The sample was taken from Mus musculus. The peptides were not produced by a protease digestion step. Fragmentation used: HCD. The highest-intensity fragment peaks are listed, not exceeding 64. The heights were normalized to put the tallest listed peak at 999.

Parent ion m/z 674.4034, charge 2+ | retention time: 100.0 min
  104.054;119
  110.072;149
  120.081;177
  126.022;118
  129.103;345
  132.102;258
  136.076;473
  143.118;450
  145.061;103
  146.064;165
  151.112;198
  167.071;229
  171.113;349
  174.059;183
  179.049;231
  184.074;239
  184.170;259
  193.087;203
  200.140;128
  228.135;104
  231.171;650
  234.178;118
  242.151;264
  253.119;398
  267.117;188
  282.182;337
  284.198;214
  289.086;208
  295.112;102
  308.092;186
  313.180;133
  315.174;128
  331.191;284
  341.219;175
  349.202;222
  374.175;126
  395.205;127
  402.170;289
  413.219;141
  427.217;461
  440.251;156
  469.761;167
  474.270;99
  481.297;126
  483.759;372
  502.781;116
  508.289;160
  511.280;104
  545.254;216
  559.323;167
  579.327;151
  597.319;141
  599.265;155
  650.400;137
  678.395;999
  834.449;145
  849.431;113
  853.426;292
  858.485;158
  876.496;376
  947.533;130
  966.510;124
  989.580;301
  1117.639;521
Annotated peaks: 132.102 = y1, 231.171 = y2, 171.113 = b2, 284.198 = b3, 579.327 = b6, 678.395 = b7, 876.496 = b9, 989.580 = b10, 1117.639 = b11, 559.323 = b11^2, 341.219 = y3-18, 858.485 = b9-18, 143.118 = a2, 650.400 = a7, 395.205 = internal ASHV, 440.251 = internal PTLQ, 110.072 = immonium H
Top hit: GILASHVPTLQVL (confident, 99%)
Precursor error: +0.0 ppm
Intensity explained: 36%
Cleavages seen: 8 of 12
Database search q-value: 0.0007
Protein: ATP synthase F(1) complex subunit delta, mitochondrial (Atp5f1d, Q9D3D9)
Species: Mus musculus
Order taken from the database: G1-I2, A4-H6, P8-T9